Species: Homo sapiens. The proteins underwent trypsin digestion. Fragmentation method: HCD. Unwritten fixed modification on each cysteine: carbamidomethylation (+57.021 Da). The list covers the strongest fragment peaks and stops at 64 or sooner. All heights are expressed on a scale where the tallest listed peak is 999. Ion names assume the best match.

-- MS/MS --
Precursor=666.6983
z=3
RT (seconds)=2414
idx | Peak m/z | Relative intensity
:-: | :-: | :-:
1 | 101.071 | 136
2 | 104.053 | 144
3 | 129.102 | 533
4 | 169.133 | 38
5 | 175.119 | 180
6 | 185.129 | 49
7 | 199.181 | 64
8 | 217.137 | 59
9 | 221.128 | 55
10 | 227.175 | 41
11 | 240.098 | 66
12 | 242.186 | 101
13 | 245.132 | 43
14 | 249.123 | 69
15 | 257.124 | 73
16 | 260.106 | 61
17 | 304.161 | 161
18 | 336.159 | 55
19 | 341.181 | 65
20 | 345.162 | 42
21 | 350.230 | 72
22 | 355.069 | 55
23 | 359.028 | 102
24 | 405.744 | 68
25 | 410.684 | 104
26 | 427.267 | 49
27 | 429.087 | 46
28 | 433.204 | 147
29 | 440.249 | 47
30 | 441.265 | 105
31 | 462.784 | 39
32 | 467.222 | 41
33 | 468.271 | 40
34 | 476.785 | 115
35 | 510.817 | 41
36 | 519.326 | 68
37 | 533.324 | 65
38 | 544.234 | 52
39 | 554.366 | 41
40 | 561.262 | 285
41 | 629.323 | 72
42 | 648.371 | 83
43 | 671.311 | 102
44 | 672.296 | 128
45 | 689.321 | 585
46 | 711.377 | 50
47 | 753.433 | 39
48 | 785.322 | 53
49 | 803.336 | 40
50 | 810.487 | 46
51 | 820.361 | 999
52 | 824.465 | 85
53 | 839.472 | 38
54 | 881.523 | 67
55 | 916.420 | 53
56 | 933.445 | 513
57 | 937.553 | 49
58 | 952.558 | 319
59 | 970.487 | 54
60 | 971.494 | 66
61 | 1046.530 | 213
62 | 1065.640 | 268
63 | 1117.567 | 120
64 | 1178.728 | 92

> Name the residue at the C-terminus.
R = arginine.

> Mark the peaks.
175.119 y1 +R
304.161 y2 +E
433.204 y3 +E
561.262 y4 +Q
689.321 y5 +Q
345.162 y5²⁺
820.361 y6 +M
410.684 y6²⁺
933.445 y7 +L
467.222 y7²⁺
1046.530 y8 +L
1117.567 y9 +A
242.186 b2 +LK
554.366 b5 +LAQ
810.487 b7 +QQ
405.744 b7²⁺
881.523 b8 +A
441.265 b8²⁺
952.558 b9 +A
476.785 b9²⁺
1065.640 b10 +L
533.324 b10²⁺
1178.728 b11 +L
544.234 y4-NH3
671.311 y5-H2O
672.296 y5-NH3
336.159 y5-H2O²⁺
803.336 y6-NH3
916.420 y7-NH3
169.133 b3-H2O²⁺
468.271 b9-NH3²⁺
185.129 int. LA
199.181 int. LL-CO
217.137 int. LM-CO
227.175 int. LL
245.132 int. LM
257.124 int. QQ
260.106 int. MQ
101.071 imm(Q)
104.053 imm(M)

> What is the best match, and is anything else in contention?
{"LKLAQQQAALLMQQEER": "98%"}

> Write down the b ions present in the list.
b2, b5, b7, b8, b9, b10 and b11.

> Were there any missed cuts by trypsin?
1 in total, after K2.

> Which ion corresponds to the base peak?
The peak at m/z 820.361 comes from y6, that is, the last 6 residues (MQQEER), charge 1+.

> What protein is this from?
Splicing factor 3B subunit 2 (SF3B2, Q13435), residues 147 to 163.